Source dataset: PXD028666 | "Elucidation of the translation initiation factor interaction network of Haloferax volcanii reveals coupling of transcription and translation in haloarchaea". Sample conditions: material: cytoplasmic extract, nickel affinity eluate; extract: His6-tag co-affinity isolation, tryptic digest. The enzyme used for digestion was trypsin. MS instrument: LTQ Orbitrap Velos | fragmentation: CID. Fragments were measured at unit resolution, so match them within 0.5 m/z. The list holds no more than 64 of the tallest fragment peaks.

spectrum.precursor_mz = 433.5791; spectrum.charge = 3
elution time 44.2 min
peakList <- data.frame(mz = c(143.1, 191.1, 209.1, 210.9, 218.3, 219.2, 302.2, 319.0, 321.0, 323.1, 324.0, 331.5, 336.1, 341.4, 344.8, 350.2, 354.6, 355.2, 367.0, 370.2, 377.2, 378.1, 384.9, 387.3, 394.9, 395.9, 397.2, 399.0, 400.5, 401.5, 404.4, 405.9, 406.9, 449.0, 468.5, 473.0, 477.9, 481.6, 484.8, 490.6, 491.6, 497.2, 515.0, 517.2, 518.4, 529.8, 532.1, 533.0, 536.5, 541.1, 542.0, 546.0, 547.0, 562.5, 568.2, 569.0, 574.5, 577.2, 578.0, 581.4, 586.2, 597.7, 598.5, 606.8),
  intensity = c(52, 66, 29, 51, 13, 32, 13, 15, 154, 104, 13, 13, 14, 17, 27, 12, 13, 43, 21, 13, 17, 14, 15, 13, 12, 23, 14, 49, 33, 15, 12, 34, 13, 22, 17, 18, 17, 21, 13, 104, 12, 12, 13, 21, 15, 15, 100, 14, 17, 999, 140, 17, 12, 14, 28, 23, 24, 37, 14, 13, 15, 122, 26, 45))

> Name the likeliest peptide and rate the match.
SMTLIREHLAK
Probability correct: 0.99

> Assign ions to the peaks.
191.1: a2
219.2: b2
490.6: y8^2+
532.1: y9-H2O^2+ or b9-H2O^2+
541.1: y9^2+